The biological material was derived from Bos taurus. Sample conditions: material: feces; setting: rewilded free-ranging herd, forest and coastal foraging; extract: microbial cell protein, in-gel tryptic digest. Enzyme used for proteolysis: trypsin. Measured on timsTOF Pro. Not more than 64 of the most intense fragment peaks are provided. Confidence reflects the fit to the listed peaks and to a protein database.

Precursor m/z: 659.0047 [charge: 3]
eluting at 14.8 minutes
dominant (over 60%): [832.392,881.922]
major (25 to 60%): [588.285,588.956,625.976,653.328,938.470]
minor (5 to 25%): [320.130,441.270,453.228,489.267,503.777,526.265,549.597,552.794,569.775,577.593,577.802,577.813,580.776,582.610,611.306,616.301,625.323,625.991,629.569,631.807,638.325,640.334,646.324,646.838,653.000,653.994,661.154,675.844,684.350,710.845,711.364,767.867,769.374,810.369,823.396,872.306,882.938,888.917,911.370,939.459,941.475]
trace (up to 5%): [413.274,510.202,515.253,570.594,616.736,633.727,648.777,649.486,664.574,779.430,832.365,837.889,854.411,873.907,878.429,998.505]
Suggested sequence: VLVENEHRGSQTVSYTR, 0.99
Molecular formula: C83H135N27O29; Error: +0.2 ppm; Intensity explained: 50%; Bonds covered: 11 of 16; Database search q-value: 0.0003; Protein's organism: Bos taurus
Peak labels: y15²⁺ (881.92) | y14²⁺ (832.39) | precursor-NH3³⁺ (653.33) | y16²⁺ (938.47) | y15³⁺ (588.29) | y11²⁺ (646.32) | y13²⁺ (767.87) | y12²⁺ (710.85) | b12²⁺ (675.84) | precursor-H2O³⁺ (653.00) | b6 (684.35) | b8²⁺ (489.27) | y14-H2O²⁺ (823.40) | y5 (625.32) | b11-H2O²⁺ (616.30) | y8 (941.48) | y10²⁺ (577.80) | y4 (526.27) | b4 (441.27) | y9 (998.51) | a4 (413.27)